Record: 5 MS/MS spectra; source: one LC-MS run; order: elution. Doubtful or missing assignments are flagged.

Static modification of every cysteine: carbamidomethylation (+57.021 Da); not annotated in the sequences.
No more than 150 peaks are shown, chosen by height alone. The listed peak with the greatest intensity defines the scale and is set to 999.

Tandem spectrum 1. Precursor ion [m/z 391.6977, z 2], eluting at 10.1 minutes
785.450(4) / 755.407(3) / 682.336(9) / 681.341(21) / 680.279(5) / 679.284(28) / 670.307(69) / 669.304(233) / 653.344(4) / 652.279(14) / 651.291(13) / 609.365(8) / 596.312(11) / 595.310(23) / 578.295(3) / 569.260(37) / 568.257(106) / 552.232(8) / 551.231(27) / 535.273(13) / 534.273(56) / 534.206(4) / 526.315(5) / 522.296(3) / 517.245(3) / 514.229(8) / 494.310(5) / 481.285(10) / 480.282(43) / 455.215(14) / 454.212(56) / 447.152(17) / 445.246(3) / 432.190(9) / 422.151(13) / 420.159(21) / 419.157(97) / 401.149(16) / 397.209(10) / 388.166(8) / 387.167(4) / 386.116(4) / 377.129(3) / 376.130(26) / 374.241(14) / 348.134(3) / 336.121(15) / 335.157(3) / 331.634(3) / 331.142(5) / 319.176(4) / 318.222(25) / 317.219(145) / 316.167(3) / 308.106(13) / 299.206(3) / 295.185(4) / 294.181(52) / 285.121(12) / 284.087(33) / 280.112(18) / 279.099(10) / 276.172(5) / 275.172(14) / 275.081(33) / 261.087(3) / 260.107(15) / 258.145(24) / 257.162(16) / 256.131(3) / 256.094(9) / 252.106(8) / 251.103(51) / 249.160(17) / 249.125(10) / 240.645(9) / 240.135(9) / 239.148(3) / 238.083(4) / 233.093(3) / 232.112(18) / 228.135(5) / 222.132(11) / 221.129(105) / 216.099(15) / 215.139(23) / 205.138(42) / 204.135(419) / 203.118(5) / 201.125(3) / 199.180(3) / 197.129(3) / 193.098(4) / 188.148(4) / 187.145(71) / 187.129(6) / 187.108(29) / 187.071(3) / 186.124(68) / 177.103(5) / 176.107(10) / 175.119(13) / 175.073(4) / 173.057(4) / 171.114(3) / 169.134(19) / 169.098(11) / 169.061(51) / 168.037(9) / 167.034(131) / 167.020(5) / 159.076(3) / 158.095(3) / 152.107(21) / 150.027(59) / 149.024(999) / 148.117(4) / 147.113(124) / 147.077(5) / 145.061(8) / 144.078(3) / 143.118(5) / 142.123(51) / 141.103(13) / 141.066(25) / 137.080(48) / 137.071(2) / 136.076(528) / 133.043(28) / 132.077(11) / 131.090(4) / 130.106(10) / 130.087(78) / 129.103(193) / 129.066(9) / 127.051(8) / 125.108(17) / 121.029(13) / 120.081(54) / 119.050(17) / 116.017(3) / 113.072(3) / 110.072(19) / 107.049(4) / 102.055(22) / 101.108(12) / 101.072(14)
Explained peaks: 101.108 (immonium K) | 120.081 (immonium F) | 129.103 (y1-H2O) | 130.087 (y1-NH3) | 130.106 (y1-H2O M+1) | 131.090 (y1-NH3 M+1) | 141.066 (b2-H2O) | 147.113 (y1) | 148.117 (y1 M+1) | 159.076 (b2) | 216.099 (b3) | 276.172 (y2-H2O) | 285.121 (b4-H2O) | 294.181 (y2) | 295.185 (y2 M+1) | 681.341 (y6)
Candidates, best first:
- TGGSWFK (65%)
- something unlisted (35%)
Measured neutral mass: 781.381 Da

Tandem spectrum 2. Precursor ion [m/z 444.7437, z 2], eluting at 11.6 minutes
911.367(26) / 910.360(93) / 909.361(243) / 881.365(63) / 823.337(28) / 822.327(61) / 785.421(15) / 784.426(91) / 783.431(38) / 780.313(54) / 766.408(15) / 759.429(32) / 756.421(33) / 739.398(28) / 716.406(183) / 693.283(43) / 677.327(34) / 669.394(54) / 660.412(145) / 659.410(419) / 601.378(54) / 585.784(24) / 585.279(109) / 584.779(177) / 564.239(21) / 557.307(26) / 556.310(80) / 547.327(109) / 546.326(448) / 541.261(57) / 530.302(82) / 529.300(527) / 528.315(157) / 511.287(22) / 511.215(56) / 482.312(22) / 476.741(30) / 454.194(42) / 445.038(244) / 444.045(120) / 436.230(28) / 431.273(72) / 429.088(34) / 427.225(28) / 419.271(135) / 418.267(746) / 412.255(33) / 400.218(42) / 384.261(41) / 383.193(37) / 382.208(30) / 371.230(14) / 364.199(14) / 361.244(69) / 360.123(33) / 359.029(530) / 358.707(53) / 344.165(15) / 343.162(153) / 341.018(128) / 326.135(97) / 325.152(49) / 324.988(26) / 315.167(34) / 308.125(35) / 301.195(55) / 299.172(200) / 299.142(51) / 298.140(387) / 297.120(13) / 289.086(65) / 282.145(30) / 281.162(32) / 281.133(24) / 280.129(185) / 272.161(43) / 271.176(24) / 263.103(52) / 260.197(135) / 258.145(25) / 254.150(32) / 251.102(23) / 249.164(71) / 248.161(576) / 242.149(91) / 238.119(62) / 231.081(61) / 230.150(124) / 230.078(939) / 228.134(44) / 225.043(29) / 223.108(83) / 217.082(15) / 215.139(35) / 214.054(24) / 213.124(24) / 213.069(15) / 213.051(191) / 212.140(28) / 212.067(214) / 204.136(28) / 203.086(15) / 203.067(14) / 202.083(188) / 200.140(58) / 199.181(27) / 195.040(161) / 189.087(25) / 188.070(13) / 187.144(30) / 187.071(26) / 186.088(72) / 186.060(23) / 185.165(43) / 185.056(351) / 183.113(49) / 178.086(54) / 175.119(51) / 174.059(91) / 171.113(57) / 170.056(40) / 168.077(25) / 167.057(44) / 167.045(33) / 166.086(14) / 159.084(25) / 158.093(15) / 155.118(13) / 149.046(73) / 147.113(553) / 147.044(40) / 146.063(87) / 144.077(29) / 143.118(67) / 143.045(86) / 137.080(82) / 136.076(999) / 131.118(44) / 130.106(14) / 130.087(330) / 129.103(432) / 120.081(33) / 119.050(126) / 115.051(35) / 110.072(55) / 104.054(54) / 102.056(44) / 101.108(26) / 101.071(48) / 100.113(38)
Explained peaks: 101.071 (immonium Q) | 101.108 (immonium K) | 129.103 (y1-H2O) | 130.087 (y1-NH3) | 130.106 (y1-H2O M+1) | 143.118 (GI-CO internal) | 147.113 (y1) | 158.093 (QG-CO internal) | 171.113 (GI internal) | 186.088 (QG internal) | 187.144 (IT-CO internal) | 200.140 (NI-CO internal) | 202.083 (a2) | 203.086 (a2 M+1) | 212.067 (b2-H2O) | 213.051 (b2-NH3) | 213.069 (b2-H2O M+1) | 214.054 (b2-NH3 M+1) | 215.139 (IT internal) | 228.134 (NI internal) | 230.078 (b2) | 230.150 (y2-H2O) | 231.081 (b2 M+1) | 242.149 (IQ internal) | 248.161 (y2) | 249.164 (y2 M+1) | 254.150 (GIT-H2O internal) | 272.161 (GIT internal) | 299.172 (IQG internal) | 315.167 (a3) | 325.152 (b3-H2O) | 326.135 (b3-NH3) | 343.162 (b3) | 344.165 (b3 M+1) | 361.244 (y3) | 400.218 (QGIT internal) | 412.255 (IQGI internal) | 418.267 (y4) | 419.271 (y4 M+1) | 436.230 (p-NH3 2+) | 454.194 (b4-NH3) | 511.215 (b5-NH3) | 528.315 (y5-H2O) | 529.300 (y5-NH3) | 530.302 (y5-NH3 M+1) | 546.326 (y5) | 547.327 (y5 M+1) | 659.410 (y6) | 660.412 (y6 M+1) | 756.421 (y7-NH3)
Candidates, best first:
- DNIQGITK (90%)
Monoisotopic mass: 887.4712 Da
Error: +1.8 ppm
Measured neutral mass: 887.473 Da

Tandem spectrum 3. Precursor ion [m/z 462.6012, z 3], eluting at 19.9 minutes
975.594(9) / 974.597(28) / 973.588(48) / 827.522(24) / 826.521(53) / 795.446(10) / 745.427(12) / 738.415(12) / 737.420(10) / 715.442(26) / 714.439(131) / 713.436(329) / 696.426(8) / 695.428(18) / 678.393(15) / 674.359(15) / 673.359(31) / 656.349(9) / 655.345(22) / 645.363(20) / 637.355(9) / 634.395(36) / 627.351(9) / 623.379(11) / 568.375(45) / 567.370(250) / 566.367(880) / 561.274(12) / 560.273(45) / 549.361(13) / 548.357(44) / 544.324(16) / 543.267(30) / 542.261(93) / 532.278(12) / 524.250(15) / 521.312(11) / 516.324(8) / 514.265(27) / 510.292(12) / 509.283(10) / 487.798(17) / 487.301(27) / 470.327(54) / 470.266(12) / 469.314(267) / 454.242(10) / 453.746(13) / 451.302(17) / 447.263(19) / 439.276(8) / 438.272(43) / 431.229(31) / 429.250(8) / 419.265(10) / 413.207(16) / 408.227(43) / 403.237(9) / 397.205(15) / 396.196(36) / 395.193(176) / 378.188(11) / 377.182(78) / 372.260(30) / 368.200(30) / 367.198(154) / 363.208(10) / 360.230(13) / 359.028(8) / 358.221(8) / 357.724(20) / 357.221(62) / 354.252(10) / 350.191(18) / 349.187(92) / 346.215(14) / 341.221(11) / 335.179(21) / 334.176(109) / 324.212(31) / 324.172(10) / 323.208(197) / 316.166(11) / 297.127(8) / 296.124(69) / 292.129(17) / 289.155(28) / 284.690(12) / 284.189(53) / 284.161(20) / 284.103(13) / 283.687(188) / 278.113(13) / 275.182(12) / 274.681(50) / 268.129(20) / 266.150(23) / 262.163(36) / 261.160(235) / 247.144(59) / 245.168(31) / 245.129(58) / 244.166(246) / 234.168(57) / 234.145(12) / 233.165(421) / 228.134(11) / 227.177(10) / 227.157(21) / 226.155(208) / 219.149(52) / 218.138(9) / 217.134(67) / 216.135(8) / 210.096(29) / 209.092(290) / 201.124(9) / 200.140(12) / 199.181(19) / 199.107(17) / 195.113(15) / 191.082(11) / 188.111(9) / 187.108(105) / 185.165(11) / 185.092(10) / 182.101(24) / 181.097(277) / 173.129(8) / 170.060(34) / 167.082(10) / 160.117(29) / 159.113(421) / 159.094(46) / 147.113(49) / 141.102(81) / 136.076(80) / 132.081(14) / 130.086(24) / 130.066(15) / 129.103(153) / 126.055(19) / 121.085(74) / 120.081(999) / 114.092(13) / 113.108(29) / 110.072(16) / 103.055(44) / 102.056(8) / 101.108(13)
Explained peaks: no assignments
Candidates, best first: no peptide assigned
Measured neutral mass: 1384.782 Da

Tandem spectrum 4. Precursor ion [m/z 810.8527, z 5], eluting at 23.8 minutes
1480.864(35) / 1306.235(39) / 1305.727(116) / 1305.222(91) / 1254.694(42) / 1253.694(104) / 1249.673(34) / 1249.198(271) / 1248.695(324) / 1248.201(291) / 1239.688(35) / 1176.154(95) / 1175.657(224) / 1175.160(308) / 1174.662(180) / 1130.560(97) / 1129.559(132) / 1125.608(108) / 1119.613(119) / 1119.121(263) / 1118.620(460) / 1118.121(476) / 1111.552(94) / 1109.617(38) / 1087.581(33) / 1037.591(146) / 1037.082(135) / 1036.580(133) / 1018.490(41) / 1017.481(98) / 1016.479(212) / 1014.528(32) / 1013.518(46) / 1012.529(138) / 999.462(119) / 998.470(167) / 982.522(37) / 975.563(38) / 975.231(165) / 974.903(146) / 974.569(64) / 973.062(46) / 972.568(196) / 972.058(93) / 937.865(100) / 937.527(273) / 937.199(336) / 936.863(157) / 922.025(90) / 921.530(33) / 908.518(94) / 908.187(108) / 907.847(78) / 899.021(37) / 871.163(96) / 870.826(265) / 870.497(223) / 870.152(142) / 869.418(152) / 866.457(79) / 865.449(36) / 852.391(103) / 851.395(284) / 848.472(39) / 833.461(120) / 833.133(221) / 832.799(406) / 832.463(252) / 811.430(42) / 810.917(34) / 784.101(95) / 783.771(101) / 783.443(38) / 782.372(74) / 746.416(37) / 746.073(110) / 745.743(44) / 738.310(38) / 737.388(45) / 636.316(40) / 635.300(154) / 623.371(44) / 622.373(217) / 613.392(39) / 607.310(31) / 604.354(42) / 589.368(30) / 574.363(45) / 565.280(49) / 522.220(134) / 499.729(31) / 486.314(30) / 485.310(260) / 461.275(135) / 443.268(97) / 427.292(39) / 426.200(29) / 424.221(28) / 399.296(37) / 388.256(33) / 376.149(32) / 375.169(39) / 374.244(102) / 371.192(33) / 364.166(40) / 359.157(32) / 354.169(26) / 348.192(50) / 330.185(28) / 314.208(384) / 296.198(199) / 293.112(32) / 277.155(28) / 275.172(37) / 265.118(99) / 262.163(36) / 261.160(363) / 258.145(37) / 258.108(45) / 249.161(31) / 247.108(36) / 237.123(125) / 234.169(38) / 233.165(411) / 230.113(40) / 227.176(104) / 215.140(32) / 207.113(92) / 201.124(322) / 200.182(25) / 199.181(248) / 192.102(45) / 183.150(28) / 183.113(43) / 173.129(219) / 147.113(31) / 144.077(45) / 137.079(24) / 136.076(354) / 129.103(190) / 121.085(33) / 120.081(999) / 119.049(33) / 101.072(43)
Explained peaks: 101.072 (immonium Q) | 120.081 (immonium F) | 121.085 (immonium F M+1) | 129.103 (y1-H2O) | 136.076 (immonium Y) | 137.079 (immonium Y M+1) | 147.113 (y1) | 173.129 (IS-CO internal) | 183.113 (IS-H2O internal) | 199.181 (LI-CO internal) | 200.182 (LI-CO internal M+1) | 201.124 (IS internal) | 227.176 (LI internal) | 230.113 (TQ internal) | 233.165 (IF-CO internal) | 234.169 (IF-CO internal M+1) | 237.123 (a2) | 247.108 (b2-H2O) | 249.161 (IY-CO internal) | 258.108 (QE internal) | 258.145 (y2-NH3) | 261.160 (IF internal) | 262.163 (IF internal M+1) | 265.118 (b2) | 275.172 (y2) | 277.155 (IY internal) | 293.112 (YE internal) | 296.198 (LIS-H2O internal) | 314.208 (LIS internal) | 348.192 (IFS internal) | 359.157 (TQE internal) | 371.192 (QEI internal) | 374.244 (FLI internal) | 375.169 (b3-H2O) | 376.149 (b3-NH3) | 388.256 (y3) | 424.221 (y7-H2O 2+) | 427.292 (LISL internal) | 461.275 (SFLI internal) | 485.310 (y4) | 486.314 (y4 M+1) | 522.220 (b4) | 607.310 (a5) | 622.373 (y5) | 623.371 (y5 M+1) | 635.300 (b5) | 737.388 (y6) | 745.743 (y18 3+) | 746.073 (y18 3+ M+1) | 782.372 (b6) | 783.443 (y19 3+) | 783.771 (y19 3+ M+1) | 784.101 (y19 3+ M+2) | 832.463 (y20 3+) | 832.799 (y20 3+ M+1) | 833.133 (y20 3+ M+2) | 833.461 (y20 3+ M+3) | 851.395 (b7-H2O) | 852.391 (b7-H2O M+1) | 865.449 (y7) | 869.418 (b7) | 870.152 (y21 3+) | 907.847 (y22 3+) | 908.187 (y22 3+ M+1) | 908.518 (y22 3+ M+2) | 921.530 (y15 2+) | 936.863 (y23 3+) | 937.199 (y23 3+ M+1) | 937.527 (y23 3+ M+2) | 937.865 (y23 3+ M+3) | 972.058 (y16 2+) | 972.568 (y16 2+ M+1) | 973.062 (y16 2+ M+2) | 974.569 (y24 3+) | 974.903 (y24 3+ M+1) | 975.231 (y24 3+ M+2) | 975.563 (y24 3+ M+3) | 998.470 (b8-H2O) | 1012.529 (y8) | 1016.479 (b8) | 1017.481 (b8 M+1) | 1018.490 (b8 M+2) | 1036.580 (y17 2+) | 1037.082 (y17 2+ M+1) | 1037.591 (y17 2+ M+2) | 1109.617 (y18-NH3 2+) | 1111.552 (b9-H2O) | 1118.121 (y18 2+) | 1118.620 (y18 2+ M+1) | 1119.121 (y18 2+ M+2) | 1119.613 (y18 2+ M+3) | 1125.608 (y9) | 1129.559 (b9) | 1130.560 (b9 M+1) | 1174.662 (y19 2+) | 1175.160 (y19 2+ M+1) | 1175.657 (y19 2+ M+2) | 1176.154 (y19 2+ M+3) | 1239.688 (y20-NH3 2+) | 1248.201 (y20 2+) | 1248.695 (y20 2+ M+1) | 1249.198 (y20 2+ M+2) | 1253.694 (y10) | 1254.694 (y10 M+1)
Candidates, best first:
- YTQEIFSFLISLIFIYETFSKLIKIFQDHPLQK (90%)
Monoisotopic mass: 4049.1958 Da
Error: +7.7 ppm
Measured neutral mass: 4049.227 Da

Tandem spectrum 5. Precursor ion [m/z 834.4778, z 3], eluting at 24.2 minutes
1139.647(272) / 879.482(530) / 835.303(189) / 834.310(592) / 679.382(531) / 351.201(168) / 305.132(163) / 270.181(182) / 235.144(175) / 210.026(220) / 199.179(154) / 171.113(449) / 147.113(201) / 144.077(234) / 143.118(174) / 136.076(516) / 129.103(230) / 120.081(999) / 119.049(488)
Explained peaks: 120.081 (immonium F) | 129.103 (y1-H2O) | 143.118 (a2) | 147.113 (y1) | 171.113 (b2) | 270.181 (b3) | 351.201 (y3) | 679.382 (y7) | 1139.647 (y11)
Candidates, best first:
- AVVAEFLATTLFVFISIGSALGFK (90%)
Monoisotopic mass: 2500.3981 Da
Error: +5.4 ppm
Measured neutral mass: 2500.412 Da

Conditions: Cleavage enzyme: trypsin. The instrument was Q Exactive Plus.